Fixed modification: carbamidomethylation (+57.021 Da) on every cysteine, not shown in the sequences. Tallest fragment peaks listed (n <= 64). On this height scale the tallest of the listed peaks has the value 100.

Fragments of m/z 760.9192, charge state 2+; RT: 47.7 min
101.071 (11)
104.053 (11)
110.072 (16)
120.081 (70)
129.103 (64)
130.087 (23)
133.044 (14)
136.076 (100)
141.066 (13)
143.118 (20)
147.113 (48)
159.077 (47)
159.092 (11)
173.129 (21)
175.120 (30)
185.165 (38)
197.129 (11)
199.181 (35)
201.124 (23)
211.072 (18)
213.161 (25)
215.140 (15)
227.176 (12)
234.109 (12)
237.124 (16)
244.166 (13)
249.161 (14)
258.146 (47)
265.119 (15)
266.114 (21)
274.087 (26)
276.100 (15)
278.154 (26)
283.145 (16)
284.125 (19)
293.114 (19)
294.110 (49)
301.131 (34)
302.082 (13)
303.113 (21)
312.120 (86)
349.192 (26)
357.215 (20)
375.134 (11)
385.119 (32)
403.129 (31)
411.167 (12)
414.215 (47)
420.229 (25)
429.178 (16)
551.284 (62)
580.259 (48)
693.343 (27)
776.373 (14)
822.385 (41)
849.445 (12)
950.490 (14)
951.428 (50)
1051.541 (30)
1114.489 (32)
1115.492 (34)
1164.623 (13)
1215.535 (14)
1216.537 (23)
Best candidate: SGIVLTTANIPYGSK (prob. 99%)
PTMs: none
Formula: C68H113N17O22
Monoisotopic mass: 1519.8246 Da
Precursor error: -0.5 ppm
Intensity explained: 24%
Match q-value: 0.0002
Observed mass: 1519.824 Da
Order not shown by the fragments: S1-I3, A8-I10, P11-S14
Annotation: 147.11 y1, 551.28 y5, 849.45 y8, 950.49 y9, 1051.54 y10, 1164.62 y11, 258.15 b3, 357.22 b4, 129.10 y1-18, 130.09 y1-17, 136.08 immonium Y

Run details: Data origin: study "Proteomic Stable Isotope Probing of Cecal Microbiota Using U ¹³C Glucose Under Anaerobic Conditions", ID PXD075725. Sample conditions: organism: mouse cecal microbiota; treatment: 100% U-13C glucose labelling; medium: deoxygenated M9 medium with 0.3 g/L sodium thioglycolate; setting: anaerobic incubation. Protein cleavage by trypsin. The mass spectrometer used was Orbitrap Fusion Lumos, with HCD as the fragmentation method.